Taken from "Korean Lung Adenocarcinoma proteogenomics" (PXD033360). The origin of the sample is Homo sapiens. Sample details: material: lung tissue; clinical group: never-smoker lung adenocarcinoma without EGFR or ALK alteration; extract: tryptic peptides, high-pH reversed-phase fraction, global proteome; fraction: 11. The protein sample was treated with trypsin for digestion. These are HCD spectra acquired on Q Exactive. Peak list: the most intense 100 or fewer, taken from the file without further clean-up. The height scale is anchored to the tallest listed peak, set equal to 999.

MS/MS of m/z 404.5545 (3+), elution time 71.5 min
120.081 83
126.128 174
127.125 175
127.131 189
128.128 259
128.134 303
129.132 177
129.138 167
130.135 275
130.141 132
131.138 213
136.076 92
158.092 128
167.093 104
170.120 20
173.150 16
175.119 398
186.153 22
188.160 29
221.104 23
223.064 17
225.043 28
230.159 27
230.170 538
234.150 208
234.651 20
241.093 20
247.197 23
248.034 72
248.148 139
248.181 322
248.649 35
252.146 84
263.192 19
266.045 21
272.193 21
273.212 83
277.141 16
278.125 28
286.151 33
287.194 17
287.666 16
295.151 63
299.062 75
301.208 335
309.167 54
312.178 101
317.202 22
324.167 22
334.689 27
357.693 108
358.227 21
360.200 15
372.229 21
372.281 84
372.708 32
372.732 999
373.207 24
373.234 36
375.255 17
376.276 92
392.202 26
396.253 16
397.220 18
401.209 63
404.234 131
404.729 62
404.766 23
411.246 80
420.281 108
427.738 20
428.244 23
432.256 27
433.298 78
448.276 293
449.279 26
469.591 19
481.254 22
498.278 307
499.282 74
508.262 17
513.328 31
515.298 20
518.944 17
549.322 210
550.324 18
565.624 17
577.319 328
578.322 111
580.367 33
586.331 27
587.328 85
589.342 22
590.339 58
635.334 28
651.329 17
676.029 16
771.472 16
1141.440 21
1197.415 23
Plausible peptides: {"(tmt)-AFEHSVHR": "99%"}
Modified residues: a TMT 6/10/11-plex tag on the N-terminus | Molecular formula: C51[13C]4H83N16[15N]O14 | Calculated monoisotopic mass: 1210.6410 Da | Intensity explained: 60% | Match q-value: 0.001 | Source protein: 5'-nucleotidase (NT5E, P21589) | Location: 434-441
Identified fragments: 230.170 tag ion, 175.119 y1, 301.208 b1, 577.319 b3, 498.278 y4, 128.134 reporter ion, 448.276 b2, 130.135 reporter ion, 128.128 reporter ion, 131.138 reporter ion, 549.322 a3, 127.131 reporter ion, 129.132 reporter ion, 127.125 reporter ion, 126.128 reporter ion, 129.138 reporter ion, 130.141 reporter ion, 158.092 y1-17, 578.322 b3 M+1, 420.281 a2, 357.693 b4^2, 312.178 y2, 120.081 imm F, 273.212 a1, 411.246 y3, 499.282 y4 M+1, 295.151 y2-17, 401.209 b5^2, 309.167 y5-18^2, 635.334 y5, 449.279 b2 M+1, 392.202 b5-18^2, 481.254 y4-17, 324.167 int. HSV, 550.324 a3 M+1